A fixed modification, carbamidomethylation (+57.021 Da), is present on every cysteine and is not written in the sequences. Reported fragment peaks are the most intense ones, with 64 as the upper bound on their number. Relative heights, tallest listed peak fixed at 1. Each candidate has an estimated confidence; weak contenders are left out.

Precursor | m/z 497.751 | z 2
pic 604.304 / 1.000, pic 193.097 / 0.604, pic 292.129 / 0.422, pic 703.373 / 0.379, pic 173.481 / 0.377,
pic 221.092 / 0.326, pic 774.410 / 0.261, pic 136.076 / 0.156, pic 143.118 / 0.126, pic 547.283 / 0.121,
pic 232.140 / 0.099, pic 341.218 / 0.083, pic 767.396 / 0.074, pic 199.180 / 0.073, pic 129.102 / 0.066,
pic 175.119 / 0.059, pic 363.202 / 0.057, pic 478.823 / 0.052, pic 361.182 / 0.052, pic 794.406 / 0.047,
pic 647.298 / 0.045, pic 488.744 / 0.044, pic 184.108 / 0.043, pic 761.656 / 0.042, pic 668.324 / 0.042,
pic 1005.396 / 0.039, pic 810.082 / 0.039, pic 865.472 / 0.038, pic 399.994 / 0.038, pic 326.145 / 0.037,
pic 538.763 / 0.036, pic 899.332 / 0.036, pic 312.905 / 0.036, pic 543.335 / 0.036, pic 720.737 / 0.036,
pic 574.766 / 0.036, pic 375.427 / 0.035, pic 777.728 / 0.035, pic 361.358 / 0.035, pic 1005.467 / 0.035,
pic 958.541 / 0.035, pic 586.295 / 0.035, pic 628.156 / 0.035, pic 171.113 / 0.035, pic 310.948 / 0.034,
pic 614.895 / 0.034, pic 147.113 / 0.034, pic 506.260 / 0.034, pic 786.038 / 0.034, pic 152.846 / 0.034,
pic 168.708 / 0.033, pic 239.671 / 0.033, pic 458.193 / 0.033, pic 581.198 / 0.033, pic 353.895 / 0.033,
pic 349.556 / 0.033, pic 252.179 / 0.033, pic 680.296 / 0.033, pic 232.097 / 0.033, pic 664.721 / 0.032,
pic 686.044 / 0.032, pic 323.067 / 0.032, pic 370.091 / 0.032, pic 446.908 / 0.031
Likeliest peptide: GYAVGSVEGR
Conf.: confident
Modifications: none
Chemical formula: C42H67N13O15
Bond coverage: 7 of 9
Taxon: Chlamydomonas reinhardtii
Order not fixed by the main ion series: G1-Y2, S6-V7
Ion assignments: 604.304 -> y6 | 193.097 -> a2 | 292.129 -> b3 | 703.373 -> y7 | 221.092 -> b2 | 774.410 -> y8 | 136.076 -> immonium Y | 143.118 -> AV-CO internal | 547.283 -> y5 | 232.140 -> y2 | 175.119 -> y1 | 361.182 -> y3 | 488.744 -> p-H2O(2+) | 586.295 -> y6-H2O | 171.113 -> AV internal

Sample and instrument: This one is from Chlamydomonas reinhardtii. Sample conditions: material: soluble secretome of mating gametes; extract: SDS-PAGE gel slice, tryptic digest. The peptides result from digestion with trypsin. Which instrument and fragmentation? Orbitrap Fusion and HCD.